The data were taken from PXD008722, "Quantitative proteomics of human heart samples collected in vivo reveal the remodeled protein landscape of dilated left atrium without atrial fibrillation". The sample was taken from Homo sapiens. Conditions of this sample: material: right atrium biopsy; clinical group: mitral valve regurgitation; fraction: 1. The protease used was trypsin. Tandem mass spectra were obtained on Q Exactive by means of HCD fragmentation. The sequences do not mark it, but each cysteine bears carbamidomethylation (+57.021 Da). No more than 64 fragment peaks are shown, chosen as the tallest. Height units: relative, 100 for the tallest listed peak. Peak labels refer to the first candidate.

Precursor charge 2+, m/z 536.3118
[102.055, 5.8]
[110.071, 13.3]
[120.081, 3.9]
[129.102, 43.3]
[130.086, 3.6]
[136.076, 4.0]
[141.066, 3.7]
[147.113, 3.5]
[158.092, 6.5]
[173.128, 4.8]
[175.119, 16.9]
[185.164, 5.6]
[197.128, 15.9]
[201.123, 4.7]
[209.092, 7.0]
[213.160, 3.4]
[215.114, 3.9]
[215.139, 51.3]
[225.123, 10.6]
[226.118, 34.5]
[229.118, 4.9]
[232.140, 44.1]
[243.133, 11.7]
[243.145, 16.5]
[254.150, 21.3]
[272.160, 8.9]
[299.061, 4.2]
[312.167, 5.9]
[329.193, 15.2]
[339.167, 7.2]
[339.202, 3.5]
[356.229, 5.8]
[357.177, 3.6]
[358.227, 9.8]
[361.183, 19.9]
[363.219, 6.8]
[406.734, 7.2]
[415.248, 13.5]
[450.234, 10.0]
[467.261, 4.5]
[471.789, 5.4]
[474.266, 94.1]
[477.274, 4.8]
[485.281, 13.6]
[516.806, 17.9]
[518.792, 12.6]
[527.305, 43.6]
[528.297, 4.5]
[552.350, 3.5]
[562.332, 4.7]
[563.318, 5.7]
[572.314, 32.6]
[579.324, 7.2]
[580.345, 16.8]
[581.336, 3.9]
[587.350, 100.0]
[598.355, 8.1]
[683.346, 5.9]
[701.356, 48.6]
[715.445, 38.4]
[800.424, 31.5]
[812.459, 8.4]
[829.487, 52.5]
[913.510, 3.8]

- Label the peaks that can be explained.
  175.119 -> y1, 232.140 -> y2, 361.183 -> y3, 474.266 -> y4, 587.350 -> y5, 715.445 -> y6, 358.227 -> y6²⁺, 829.487 -> y7, 415.248 -> y7²⁺, 471.789 -> y8²⁺, 243.133 -> b2, 357.177 -> b3, 598.355 -> b5, 158.092 -> y1-NH3, 215.114 -> y2-NH3, 812.459 -> y7-NH3, 406.734 -> y7-NH3²⁺, 225.123 -> b2-H2O, 339.167 -> b3-H2O, 467.261 -> b4-H2O, 580.345 -> b5-H2O, 102.055 -> a1, 215.139 -> a2, 527.305 -> precursor-H2O²⁺, 243.145 -> int. NK, 356.229 -> int. LNK

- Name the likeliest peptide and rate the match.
  ELNKILEGR (99%)

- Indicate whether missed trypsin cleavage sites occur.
  1, namely after K4.

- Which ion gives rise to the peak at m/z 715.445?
  The signal at m/z 715.445 corresponds to y6, namely the last 6 residues (KILEGR), charge 1+.

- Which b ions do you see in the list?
  b2, b3 and b5.